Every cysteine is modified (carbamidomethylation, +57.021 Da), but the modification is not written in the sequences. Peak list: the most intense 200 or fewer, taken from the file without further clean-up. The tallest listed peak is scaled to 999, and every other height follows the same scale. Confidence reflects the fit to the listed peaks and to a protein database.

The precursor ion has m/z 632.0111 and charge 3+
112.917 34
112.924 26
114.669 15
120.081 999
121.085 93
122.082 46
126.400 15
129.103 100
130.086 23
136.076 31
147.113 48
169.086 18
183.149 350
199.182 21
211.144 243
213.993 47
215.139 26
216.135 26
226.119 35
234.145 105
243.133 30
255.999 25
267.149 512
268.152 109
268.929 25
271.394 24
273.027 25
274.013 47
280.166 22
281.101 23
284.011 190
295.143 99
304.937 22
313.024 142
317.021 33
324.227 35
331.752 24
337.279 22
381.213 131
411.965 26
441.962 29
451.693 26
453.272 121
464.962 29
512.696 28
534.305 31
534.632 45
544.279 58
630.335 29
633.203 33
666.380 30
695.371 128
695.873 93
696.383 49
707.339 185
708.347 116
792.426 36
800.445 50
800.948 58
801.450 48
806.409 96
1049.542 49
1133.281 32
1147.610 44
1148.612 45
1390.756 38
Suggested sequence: FFPLIEVNKVYYFSK
Confidence in the match: firm
Alternatives: nothing close
Precursor error: +2.0 ppm
Share of listed intensity explained: 75%
Backbone bonds with an ion: 9 of 14
Protein: Replication protein A 70 kDa DNA-binding subunit (RPA1, P27694)
Position in protein: 245-259
Taxon: Homo sapiens
Measured neutral mass: 1893.011 Da
Residues the ladder does not order: P3-L4, I5-E6, V7-K9
Fragment assignments:
ion	m/z
imm F	120.081
imm F 13C	121.085
y1-H2O	129.103
y1-NH3	130.086
imm Y	136.076
y1	147.113
PL-CO internal	183.149
PL internal	211.144
IE-CO internal	215.139
y2-H2O	216.135
y2	234.145
IE internal	243.133
a2	267.149
a2 13C	268.152
b2	295.143
PLI internal	324.227
y3	381.213
PLIE internal	453.272
y4	544.279
PLIEVN internal	666.380
y11²⁺	695.371
y11²⁺ 13C	695.873
y5	707.339
y5 13C	708.347
y13²⁺	800.445
y13²⁺ 13C	800.948
y13²⁺ 13C2	801.450
y6	806.409
y9	1147.610
y9 13C	1148.612

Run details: The sample was obtained from Homo sapiens. The peptides result from digestion with trypsin. Frag. method: HCD.